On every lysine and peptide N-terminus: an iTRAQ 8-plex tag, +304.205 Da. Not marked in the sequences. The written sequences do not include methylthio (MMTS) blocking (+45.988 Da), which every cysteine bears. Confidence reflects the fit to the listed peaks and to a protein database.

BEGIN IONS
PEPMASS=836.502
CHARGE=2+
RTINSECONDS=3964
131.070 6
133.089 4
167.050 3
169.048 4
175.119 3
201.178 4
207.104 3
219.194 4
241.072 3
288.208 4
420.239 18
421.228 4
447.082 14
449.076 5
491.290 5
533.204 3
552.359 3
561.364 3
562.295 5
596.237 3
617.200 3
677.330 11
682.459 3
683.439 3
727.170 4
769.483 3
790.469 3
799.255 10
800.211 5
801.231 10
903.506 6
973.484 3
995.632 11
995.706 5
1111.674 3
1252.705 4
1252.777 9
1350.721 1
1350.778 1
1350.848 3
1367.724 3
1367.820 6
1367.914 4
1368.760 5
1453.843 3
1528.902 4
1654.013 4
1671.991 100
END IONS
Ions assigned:
y1 +R: 175.119
y2 +L: 288.208
y6: 682.459
y7 +S: 769.483
y12: 1252.777
b1 +D: 420.239
b4 +AAD: 677.330
b6 +LL: 903.506
parent: 1671.991
First choice: DAADLLSPLALLR [confident, 99%]
Modifications: only the fixed ones
Chemical formula: C68[13C]7H130N19[15N]O22
Theoretical neutral mass: 1670.9874 Da
Explained intensity: 48%
Cleavages seen: 6 of 12
Species: Homo sapiens
Order not shown by the fragments: A2-D4, P8-L11

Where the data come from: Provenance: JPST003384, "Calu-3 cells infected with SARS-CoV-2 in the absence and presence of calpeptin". Source organism: Homo sapiens. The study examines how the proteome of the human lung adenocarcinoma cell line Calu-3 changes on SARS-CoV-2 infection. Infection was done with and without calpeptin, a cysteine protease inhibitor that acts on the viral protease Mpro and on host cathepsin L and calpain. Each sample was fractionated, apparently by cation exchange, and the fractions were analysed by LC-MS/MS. The sample: strain: Calu-3; material: cells. Protease: trypsin. The mass spectrometer was TripleTOF 5600.